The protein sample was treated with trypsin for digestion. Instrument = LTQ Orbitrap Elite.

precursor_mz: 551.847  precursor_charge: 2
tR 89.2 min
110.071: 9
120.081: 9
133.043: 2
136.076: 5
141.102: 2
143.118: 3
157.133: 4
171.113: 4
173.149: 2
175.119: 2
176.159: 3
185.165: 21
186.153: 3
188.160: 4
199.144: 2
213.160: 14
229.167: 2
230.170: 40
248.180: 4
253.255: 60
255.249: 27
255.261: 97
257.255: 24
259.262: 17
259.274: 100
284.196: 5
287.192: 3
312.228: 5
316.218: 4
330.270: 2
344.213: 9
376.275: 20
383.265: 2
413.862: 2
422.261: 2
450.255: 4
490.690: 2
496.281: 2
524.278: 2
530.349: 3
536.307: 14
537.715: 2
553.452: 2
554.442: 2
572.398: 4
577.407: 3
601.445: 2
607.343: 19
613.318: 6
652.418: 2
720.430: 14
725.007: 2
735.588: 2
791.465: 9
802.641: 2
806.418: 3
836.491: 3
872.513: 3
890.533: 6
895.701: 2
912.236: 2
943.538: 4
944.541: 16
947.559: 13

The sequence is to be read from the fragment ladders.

The 2+ precursor ion, m/z 551.847, has neutral mass 1101.679 Da.

Take water plus a proton (19.018) as the start and read the y series from the C-terminus:
y1 376.275: +357.257 = K(+229.16)
y2 536.307: +160.032 = C(+57.02)
y3 607.343: +71.036 = A
y4 720.430: +113.087 = L/I
y5 791.465: +71.035 = A
y6 890.533: +99.068 = V
From the last y ion up to MH+: 212.15 = a gap that fits L/I + V (order open)

The b series is read from the N-terminus and starts from a proton (1.007):
b2 213.160: +212.153 = a gap that fits L/I + V (order open)
b3 312.228: +99.068 = V
b4 383.265: +71.037 = A

Result: [212.153 Da]VALAC(cam)K(tmt), incomplete where a mass is shown. I and L are not distinguished.

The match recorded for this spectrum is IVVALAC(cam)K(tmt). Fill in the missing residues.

The gap of 212.153 is IV, calculated 212.152.
Whole peptide: calculated 1101.678 Da, measured 1101.679.

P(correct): 0.99
Ion assignments: y1+ (376.275), y2+ (536.307), y3+ (607.343), y4+ (720.430), y5+ (791.465), y6+ (890.533), b2+ (213.160), b3+ (312.228), b4+ (383.265), a2+ (185.165), imm. C(cam) (133.043), tag ion (230.170)